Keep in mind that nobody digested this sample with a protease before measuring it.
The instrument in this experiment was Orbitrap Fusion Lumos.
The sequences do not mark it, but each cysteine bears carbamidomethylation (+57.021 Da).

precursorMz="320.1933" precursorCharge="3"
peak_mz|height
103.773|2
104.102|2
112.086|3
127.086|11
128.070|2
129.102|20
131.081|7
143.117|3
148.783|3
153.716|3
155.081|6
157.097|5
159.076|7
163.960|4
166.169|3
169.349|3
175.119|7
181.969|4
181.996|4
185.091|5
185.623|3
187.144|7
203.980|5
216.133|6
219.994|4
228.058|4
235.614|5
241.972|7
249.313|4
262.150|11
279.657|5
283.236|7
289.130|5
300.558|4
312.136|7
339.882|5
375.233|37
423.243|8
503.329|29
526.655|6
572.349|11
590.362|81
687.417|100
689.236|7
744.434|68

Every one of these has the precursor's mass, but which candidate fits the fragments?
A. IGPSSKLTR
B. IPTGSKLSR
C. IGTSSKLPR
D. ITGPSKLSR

Answer: D
Count of matched b and y ions: 2 for A, 6 for B, 3 for C and 8 for D.

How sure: firm, 99%
Assignments: 687.417 = y6, 590.362 = y5, 744.434 = y7, 375.233 = y3, 503.329 = y4, 127.086 = int(GP-CO), 262.150 = y2, 572.349 = y5-H2O, 423.243 = y8(2+), 175.119 = y1, 159.076 = int(TG), 131.081 = int(TG-CO), 187.144 = a2, 155.081 = int(GP), 216.133 = int(SK), 185.091 = int(PS), 157.097 = int(PS-CO), 112.086 = immonium R-NH3